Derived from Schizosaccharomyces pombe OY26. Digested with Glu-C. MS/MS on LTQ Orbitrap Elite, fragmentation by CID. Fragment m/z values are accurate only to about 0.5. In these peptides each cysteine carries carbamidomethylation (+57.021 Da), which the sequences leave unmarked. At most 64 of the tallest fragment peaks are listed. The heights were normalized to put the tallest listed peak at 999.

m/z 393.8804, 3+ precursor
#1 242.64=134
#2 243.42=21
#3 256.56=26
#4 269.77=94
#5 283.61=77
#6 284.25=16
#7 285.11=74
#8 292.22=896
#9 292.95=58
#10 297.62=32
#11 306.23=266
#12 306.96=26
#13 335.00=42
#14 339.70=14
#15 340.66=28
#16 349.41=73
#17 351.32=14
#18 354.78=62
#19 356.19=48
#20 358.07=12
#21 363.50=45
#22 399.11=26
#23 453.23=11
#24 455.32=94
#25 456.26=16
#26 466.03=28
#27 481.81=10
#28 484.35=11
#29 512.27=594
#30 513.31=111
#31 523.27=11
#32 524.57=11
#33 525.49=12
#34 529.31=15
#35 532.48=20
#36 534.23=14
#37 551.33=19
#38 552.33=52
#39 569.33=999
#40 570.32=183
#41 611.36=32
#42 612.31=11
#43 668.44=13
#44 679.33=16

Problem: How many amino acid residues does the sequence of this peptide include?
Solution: 10 amino acid residues.

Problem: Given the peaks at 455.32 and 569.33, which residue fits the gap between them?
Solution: The gap amounts to 114.01; the matching residue is asparagine (N) at residue mass 114.04.

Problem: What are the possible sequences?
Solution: FHNIVNVHSL - secure

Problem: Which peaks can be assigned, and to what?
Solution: 285.11 -> b2, 306.23 -> b5++, 356.19 -> y3, 399.11 -> b3, 455.32 -> y4, 456.26 -> y4 isotope, 512.27 -> b4, 513.31 -> b4 isotope, 552.33 -> y5-NH3, 569.33 -> y5, 570.32 -> y5 isotope, 611.36 -> b5, 612.31 -> b5 isotope